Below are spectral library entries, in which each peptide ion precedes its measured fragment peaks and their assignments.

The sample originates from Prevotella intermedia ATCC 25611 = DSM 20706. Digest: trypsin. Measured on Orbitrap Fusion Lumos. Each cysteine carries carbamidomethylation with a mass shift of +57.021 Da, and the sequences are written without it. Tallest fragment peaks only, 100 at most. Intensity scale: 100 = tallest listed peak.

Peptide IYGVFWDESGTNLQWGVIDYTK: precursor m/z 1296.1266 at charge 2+
peak 120.081 I=27 <Imm-F> / peak 129.102 I=12 <y1-H2O> / peak 136.076 I=22 <Imm-Y> / peak 147.076 I=6
peak 147.113 I=12 <y1> / peak 158.092 I=8 / peak 159.092 I=13 <Imm-W> / peak 175.086 I=6
peak 178.249 I=15 / peak 186.088 I=13 / peak 201.124 I=5 / peak 221.092 I=6
peak 240.098 I=22 / peak 240.134 I=7 / peak 248.161 I=13 <y2> / peak 249.160 I=29 <a2>
peak 258.109 I=42 / peak 261.156 I=12 / peak 262.140 I=7 / peak 277.119 I=12
peak 277.155 I=26 <b2> / peak 282.182 I=6 / peak 283.142 I=6 / peak 293.976 I=5
peak 304.166 I=8 <internal-GVF> / peak 306.161 I=9 / peak 320.161 I=11 <internal-YGV> / peak 333.156 I=21
peak 334.177 I=63 <b3> / peak 346.140 I=7 / peak 354.178 I=7 / peak 359.171 I=12
peak 362.172 I=8 / peak 372.189 I=8 / peak 375.167 I=8 / peak 376.183 I=8
peak 381.951 I=6 / peak 390.199 I=9 / peak 403.162 I=14 / peak 405.250 I=16 <a4>
peak 411.225 I=29 <y3> / peak 421.173 I=31 / peak 433.246 I=9 <b4> / peak 449.182 I=11 <internal-FWD>
peak 462.200 I=9 / peak 467.229 I=15 <internal-YGVF> / peak 477.743 I=6 / peak 491.210 I=37
peak 494.243 I=6 / peak 501.234 I=7 / peak 523.237 I=6 / peak 526.252 I=29 <y4>
peak 531.220 I=8 / peak 539.281 I=6 / peak 549.229 I=7 / peak 550.230 I=11
peak 552.320 I=7 / peak 553.266 I=11 / peak 568.243 I=12 / peak 601.291 I=6
peak 604.294 I=21 / peak 630.291 I=7 / peak 639.335 I=33 <y5> / peak 650.297 I=6
peak 651.292 I=8 / peak 653.375 I=7 / peak 667.306 I=10 / peak 717.308 I=6
peak 732.307 I=8 / peak 738.401 I=8 <y6> / peak 765.326 I=6 / peak 766.325 I=7
peak 766.399 I=8 <b6> / peak 789.385 I=7 / peak 790.375 I=24 / peak 795.426 I=54 <y7>
peak 838.446 I=6 / peak 895.406 I=9 / peak 896.399 I=9 / peak 911.427 I=58
peak 912.430 I=100 / peak 951.531 I=7 / peak 981.505 I=50 <y8> / peak 1025.511 I=9
peak 1092.534 I=15 <y9-NH3> / peak 1109.562 I=21 <y9> / peak 1140.558 I=9 / peak 1149.517 I=7
peak 1160.564 I=10 / peak 1222.642 I=14 <y10> / peak 1225.614 I=7 / peak 1336.696 I=10 <y11>
peak 1424.726 I=6 / peak 1441.734 I=30 / peak 1494.752 I=13 <y13> / peak 1581.789 I=26 <y14>
peak 1627.826 I=9 / peak 1742.854 I=8 / peak 1825.858 I=14 <y16> / peak 1942.965 I=6
Confidence in the match: very strong, 99%

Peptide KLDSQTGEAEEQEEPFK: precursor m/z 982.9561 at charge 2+
peak 106.048 I=3 / peak 109.636 I=3 / peak 113.016 I=3 / peak 114.815 I=3
peak 116.070 I=3 / peak 116.232 I=2 / peak 120.081 I=5 <Imm-F> / peak 120.921 I=3
peak 129.102 I=31 <y1-H2O> / peak 130.086 I=8 <y1-NH3> / peak 147.113 I=12 <y1> / peak 164.028 I=4
peak 178.245 I=22 / peak 192.014 I=3 / peak 197.165 I=7 / peak 199.107 I=4
peak 217.134 I=16 <internal-PF-CO> / peak 217.988 I=5 / peak 241.410 I=4 / peak 242.187 I=6 <b2>
peak 245.129 I=17 <internal-PF> / peak 260.303 I=4 / peak 271.466 I=4 / peak 288.203 I=5
peak 294.181 I=17 <y2> / peak 329.220 I=5 <a3> / peak 357.214 I=20 <b3> / peak 379.163 I=4
peak 391.235 I=100 <y3> / peak 418.205 I=4 / peak 426.234 I=5 <b4-H2O> / peak 444.247 I=5 <b4>
peak 506.261 I=13 / peak 572.305 I=7 <b5> / peak 617.201 I=5 / peak 635.303 I=10
peak 673.353 I=9 <b6> / peak 763.363 I=10 / peak 859.417 I=9 <b8> / peak 892.399 I=8
peak 893.413 I=8 / peak 930.457 I=9 <b9> / peak 942.463 I=5 / peak 973.957 I=8 <p-H2O^2>
peak 974.451 I=19 <p-NH3^2> / peak 1003.379 I=8 / peak 1035.463 I=13 <y8> / peak 1073.512 I=8
peak 1106.501 I=14 <y9> / peak 1202.559 I=11 / peak 1292.564 I=26 <y11> / peak 1393.613 I=32 <y12>
peak 1461.610 I=5 / peak 1521.680 I=6 <y13> / peak 1522.677 I=6 <y13 iso1> / peak 1539.340 I=5
peak 1557.682 I=7 / peak 1574.678 I=32 <b14> / peak 1576.668 I=9 / peak 1608.702 I=11 <y14>
peak 1610.687 I=6 / peak 1723.717 I=7 <y15> / peak 1724.722 I=11 <y15 iso1> / peak 1761.397 I=6
peak 1837.814 I=10
Confidence in the match: very strong, 99%

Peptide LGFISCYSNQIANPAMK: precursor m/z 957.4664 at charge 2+
peak 120.080 I=100 <Imm-F> / peak 129.102 I=5 <y1-H2O> / peak 130.086 I=3 <y1-NH3> / peak 133.043 I=3 <Imm-C(cam)>
peak 136.076 I=6 <Imm-Y> / peak 141.102 I=4 <internal-PA-CO> / peak 147.113 I=10 <y1> / peak 169.097 I=12 <internal-PA>
peak 171.113 I=7 <b2> / peak 175.119 I=3 / peak 177.102 I=3 <internal-GF-CO> / peak 201.123 I=8 <internal-IS>
peak 205.097 I=5 <internal-GF> / peak 212.103 I=5 <internal-NP> / peak 233.165 I=15 / peak 235.108 I=3
peak 243.109 I=3 <internal-NQ> / peak 248.070 I=8 <internal-SC> / peak 258.145 I=3 / peak 260.143 I=3 <y2-H2O>
peak 273.160 I=16 / peak 278.153 I=21 <y2> / peak 283.140 I=8 <internal-ANP> / peak 284.124 I=9
peak 290.186 I=3 <a3> / peak 296.106 I=5 <internal-CY-CO> / peak 300.138 I=6 <internal-PAM> / peak 301.188 I=3
peak 318.181 I=70 <b3> / peak 320.124 I=5 / peak 324.102 I=5 <internal-CY> / peak 330.141 I=3 <internal-SNQ>
peak 342.181 I=4 / peak 343.144 I=6 / peak 349.191 I=7 <y3> / peak 354.177 I=5 <internal-ANPA>
peak 356.193 I=3 <internal-NQI> / peak 360.191 I=3 / peak 366.149 I=6 / peak 377.219 I=3
peak 387.203 I=8 / peak 400.165 I=6 / peak 403.271 I=15 <a4> / peak 405.213 I=8 <internal-GFIS>
peak 411.134 I=6 <internal-SCY> / peak 428.233 I=4 <y4-H2O> / peak 431.266 I=4 <b4> / peak 439.128 I=3
peak 442.193 I=4 / peak 443.224 I=4 <internal-SNQI> / peak 446.243 I=98 <y4> / peak 448.242 I=6
peak 470.188 I=17 / peak 470.247 I=3 / peak 480.153 I=3 / peak 485.250 I=8 <y9-NH3^2>
peak 493.204 I=3 <internal-YSNQ> / peak 498.238 I=4 / peak 518.299 I=4 <b5> / peak 543.262 I=5 <y5-NH3>
peak 547.233 I=3 / peak 560.287 I=30 <y5> / peak 578.297 I=3 / peak 631.323 I=35 <y6>
peak 633.318 I=8 / peak 660.318 I=3 <b6-H2O> / peak 678.331 I=3 <b6> / peak 719.840 I=9
peak 723.242 I=5 / peak 728.306 I=3 / peak 740.268 I=8 / peak 741.363 I=3
peak 744.408 I=18 <y7> / peak 747.354 I=11 / peak 822.893 I=5 / peak 835.336 I=3
peak 836.332 I=5 / peak 853.349 I=4 / peak 855.441 I=6 <y8-NH3> / peak 860.439 I=19
peak 872.467 I=7 <y8> / peak 902.413 I=3 / peak 944.954 I=4 / peak 952.466 I=5
peak 969.490 I=98 <y9-NH3> / peak 986.508 I=12 <y9> / peak 1025.445 I=3 <b9-NH3> / peak 1038.430 I=4
peak 1073.541 I=31 <y10> / peak 1153.508 I=4 <b10-NH3> / peak 1155.552 I=3 / peak 1170.531 I=5 <b10>
peak 1236.605 I=16 <y11> / peak 1380.619 I=3 / peak 1396.634 I=15 <y12> / peak 1438.686 I=3
peak 1466.649 I=6 <y13-NH3> / peak 1483.667 I=35 <y13> / peak 1484.669 I=37 <y13 iso1> / peak 1597.752 I=3
Confidence in the match: very strong, 99%

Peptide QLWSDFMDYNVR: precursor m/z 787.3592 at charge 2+
peak 96.658 I=8 / peak 97.214 I=8 / peak 98.769 I=9 / peak 99.854 I=8
peak 101.071 I=18 <a1> / peak 104.053 I=16 <Imm-M> / peak 105.622 I=9 / peak 110.071 I=24
peak 115.239 I=9 / peak 120.081 I=44 <Imm-F> / peak 121.150 I=10 / peak 128.908 I=11
peak 129.102 I=88 / peak 136.076 I=100 <Imm-Y> / peak 145.026 I=11 / peak 147.113 I=43
peak 153.103 I=17 / peak 153.856 I=13 / peak 158.092 I=17 <y1-NH3> / peak 159.092 I=48 <Imm-W>
peak 171.113 I=19 / peak 181.097 I=14 / peak 185.092 I=15 / peak 185.128 I=16
peak 185.280 I=16 / peak 185.837 I=14 / peak 197.129 I=27 / peak 206.535 I=15
peak 213.087 I=45 / peak 214.155 I=46 <a2> / peak 215.139 I=57 / peak 217.134 I=20
peak 219.113 I=20 / peak 224.139 I=20 <b2-H2O> / peak 226.155 I=45 / peak 227.104 I=17
peak 242.151 I=20 <b2> / peak 243.134 I=38 / peak 244.093 I=45 / peak 268.076 I=14
peak 278.154 I=81 / peak 333.194 I=15 / peak 341.472 I=17 / peak 357.159 I=21
peak 420.756 I=16 / peak 462.273 I=31 / peak 506.490 I=20 / peak 551.295 I=19 <y4>
peak 603.746 I=18 / peak 666.326 I=18 <y5> / peak 680.841 I=18 / peak 681.346 I=66
peak 751.373 I=23 / peak 769.382 I=25 / peak 773.414 I=17 / peak 827.846 I=19
peak 897.205 I=19 / peak 944.429 I=53 <y7> / peak 999.429 I=21 / peak 1005.540 I=42
peak 1059.453 I=24 <y8> / peak 1133.595 I=25 / peak 1146.487 I=71 <y9> / peak 1169.626 I=29
peak 1332.567 I=54 <y10>
Confidence in the match: very strong, 99%

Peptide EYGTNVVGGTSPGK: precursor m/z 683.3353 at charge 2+
peak 102.055 I=3 <a1> / peak 129.102 I=5 <y1-H2O> / peak 130.086 I=2 <y1-NH3> / peak 131.081 I=7 <internal-GT-CO>
peak 136.076 I=11 <Imm-Y> / peak 141.066 I=4 <internal-GT-H2O> / peak 147.113 I=6 <y1> / peak 155.081 I=2 <internal-PG>
peak 159.076 I=4 <internal-GT> / peak 186.124 I=6 <y2-H2O> / peak 199.071 I=4 / peak 204.134 I=9 <y2>
peak 214.119 I=3 <internal-NV> / peak 215.139 I=4 / peak 216.098 I=6 <internal-TN> / peak 220.097 I=2
peak 221.092 I=2 <internal-YG> / peak 244.093 I=3 / peak 247.108 I=18 / peak 255.109 I=6 <internal-GTN-H2O>
peak 265.118 I=52 <a2> / peak 273.120 I=10 <internal-GTN> / peak 275.103 I=21 <b2-H2O> / peak 283.177 I=8 <y3-H2O>
peak 285.120 I=2 / peak 293.113 I=10 <b2> / peak 298.140 I=2 / peak 301.187 I=82 <y3>
peak 303.130 I=2 <internal-GGTS> / peak 304.129 I=5 / peak 315.166 I=5 <internal-TNV> / peak 327.166 I=2
peak 332.125 I=5 <b3-H2O> / peak 344.193 I=4 / peak 350.135 I=3 <b3> / peak 354.177 I=3
peak 370.209 I=3 <y4-H2O> / peak 372.188 I=7 <internal-GTNV> / peak 384.188 I=5 / peak 387.168 I=3
peak 388.219 I=22 <y4> / peak 405.177 I=4 / peak 406.159 I=2 / peak 415.161 I=17
peak 426.235 I=3 / peak 433.172 I=13 <b4-H2O> / peak 436.181 I=2 <internal-YGTN> / peak 451.183 I=2 <b4>
peak 453.246 I=2 / peak 471.256 I=2 <y5-H2O> / peak 483.258 I=2 / peak 484.184 I=6
peak 489.266 I=5 <y5> / peak 490.230 I=2 / peak 501.208 I=2 / peak 502.194 I=4
peak 503.189 I=4 / peak 520.204 I=5 / peak 528.277 I=3 <y6-H2O> / peak 528.770 I=2 <y12-NH3^2>
peak 529.204 I=13 / peak 530.190 I=10 / peak 535.252 I=4 / peak 546.289 I=16 <y6>
peak 547.215 I=14 <b5-H2O> / peak 548.203 I=6 <b5-NH3> / peak 565.229 I=2 <b5> / peak 567.288 I=3
peak 583.251 I=4 / peak 585.298 I=4 <y7-H2O> / peak 600.281 I=2 / peak 601.263 I=5
peak 603.310 I=99 <y7> / peak 609.811 I=2 <y13-H2O^2> / peak 618.287 I=3 / peak 619.276 I=4
peak 628.273 I=7 / peak 629.265 I=2 / peak 636.302 I=3 <a6> / peak 646.283 I=31 <b6-H2O>
peak 664.295 I=5 <b6> / peak 700.330 I=3 / peak 702.378 I=100 <y8> / peak 712.363 I=5
peak 718.341 I=2 / peak 728.327 I=2 / peak 745.353 I=2 <b7-H2O> / peak 755.368 I=2
peak 757.319 I=3 / peak 801.446 I=26 <y9> / peak 802.373 I=2 <b8-H2O> / peak 810.315 I=2
peak 898.464 I=3 <y10-NH3> / peak 904.361 I=2 / peak 907.364 I=7 / peak 915.489 I=28 <y10>
peak 1016.537 I=8 <y11> / peak 1055.548 I=3 <y12-H2O> / peak 1056.537 I=2 <y12-NH3> / peak 1073.558 I=38 <y12>
Confidence in the match: very strong, 99%